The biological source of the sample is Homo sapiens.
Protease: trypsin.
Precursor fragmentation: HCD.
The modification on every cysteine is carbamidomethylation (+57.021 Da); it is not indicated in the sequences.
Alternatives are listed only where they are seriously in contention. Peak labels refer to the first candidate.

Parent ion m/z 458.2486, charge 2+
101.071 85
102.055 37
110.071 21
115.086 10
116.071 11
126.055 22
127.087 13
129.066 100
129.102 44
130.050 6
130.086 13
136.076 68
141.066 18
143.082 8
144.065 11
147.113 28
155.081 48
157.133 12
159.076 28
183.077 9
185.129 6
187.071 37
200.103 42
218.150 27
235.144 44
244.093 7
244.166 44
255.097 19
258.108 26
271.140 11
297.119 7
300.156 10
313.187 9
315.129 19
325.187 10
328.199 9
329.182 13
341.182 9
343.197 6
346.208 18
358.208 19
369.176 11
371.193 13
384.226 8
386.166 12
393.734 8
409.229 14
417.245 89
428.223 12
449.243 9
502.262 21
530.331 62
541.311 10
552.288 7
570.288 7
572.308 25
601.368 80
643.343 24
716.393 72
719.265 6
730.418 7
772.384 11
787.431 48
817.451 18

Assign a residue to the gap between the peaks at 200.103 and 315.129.
Measured gap 115.026 versus residue mass 115.027: a match to aspartate (D).

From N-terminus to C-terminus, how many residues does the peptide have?
It has 10 residues.

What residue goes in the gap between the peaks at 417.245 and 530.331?
Spacing 113.086 -> leucine or isoleucine (L/I), residue mass 113.084.

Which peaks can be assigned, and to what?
[(101.07, "a2"), (115.09, "internal AA-CO"), (129.07, "b2"), (129.10, "y1-H2O"), (130.09, "y1-NH3"), (143.08, "internal AA"), (147.11, "y1"), (157.13, "internal AI-CO"), (159.08, "internal AD-CO"), (185.13, "internal AI"), (187.07, "internal AD"), (200.10, "b3"), (218.15, "y2"), (258.11, "internal AAD"), (271.14, "internal AQA"), (297.12, "b4-H2O"), (300.16, "internal DAI"), (313.19, "internal IAQ"), (315.13, "b4"), (328.20, "y3-H2O"), (329.18, "y3-NH3"), (346.21, "y3"), (371.19, "internal ADAI"), (384.23, "internal AIAQ"), (386.17, "b5"), (417.25, "y4"), (449.24, "p-H2O^2"), (530.33, "y5"), (570.29, "b7"), (601.37, "y6"), (716.39, "y7"), (787.43, "y8")]

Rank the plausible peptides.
{"GAADAIAQAK": "99%"}

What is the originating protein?
Dihydropyrimidinase-related protein 4 (DPYSL4, O14531), residues 259 to 268.

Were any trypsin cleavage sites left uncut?
Missed cleavages: none.

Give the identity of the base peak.
Peak at m/z 129.066, assigned b2: the first 2 residues (GA), charge 1+.

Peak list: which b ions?
b2, b3, b4, b5 and b7.